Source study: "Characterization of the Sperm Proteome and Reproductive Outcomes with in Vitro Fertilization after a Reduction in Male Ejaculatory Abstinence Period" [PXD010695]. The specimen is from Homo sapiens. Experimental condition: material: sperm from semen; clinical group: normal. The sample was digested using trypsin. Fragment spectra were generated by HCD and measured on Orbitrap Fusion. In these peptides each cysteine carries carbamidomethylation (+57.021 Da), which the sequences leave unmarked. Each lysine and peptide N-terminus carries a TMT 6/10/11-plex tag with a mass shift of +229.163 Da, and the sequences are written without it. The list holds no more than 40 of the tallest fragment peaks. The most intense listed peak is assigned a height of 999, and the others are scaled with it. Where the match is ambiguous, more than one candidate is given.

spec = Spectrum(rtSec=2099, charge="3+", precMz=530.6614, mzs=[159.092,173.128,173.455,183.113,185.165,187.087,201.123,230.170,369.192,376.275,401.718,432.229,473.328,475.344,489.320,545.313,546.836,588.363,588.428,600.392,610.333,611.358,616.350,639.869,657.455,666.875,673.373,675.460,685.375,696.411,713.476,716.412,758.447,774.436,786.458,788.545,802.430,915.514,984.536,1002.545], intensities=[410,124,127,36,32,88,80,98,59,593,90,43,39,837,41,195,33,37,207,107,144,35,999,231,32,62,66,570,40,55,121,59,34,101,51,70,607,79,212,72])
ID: DSLAWLSLVK
Confidence in the match: 99%
Modified residues: only the fixed ones; Formula: C69[13C]8H126N14[15N]2O19; Calculated mass: 1588.9594 Da; Cleavages seen: 8 of 9; Protein match: Deoxyribose-phosphate aldolase (DERA, Q9Y315); Protein positions: 264-273; Precursor neutral mass: 1588.962 Da
Fragment assignments: 159.092 is W immonium, 173.128 is internal SL-28, 183.113 is internal SL-18, 201.123 is internal SL, 230.170 is tag ion, 376.275 is y_1, 432.229 is b_2, 475.344 is y_2, 545.313 is b_3, 588.428 is y_3, 616.350 is b_4, 657.455 is y_4-18, 675.460 is y_4, 774.436 is a_5, 788.545 is y_5, 802.430 is b_5, 915.514 is b_6, 984.536 is b_7-18, 1002.545 is b_7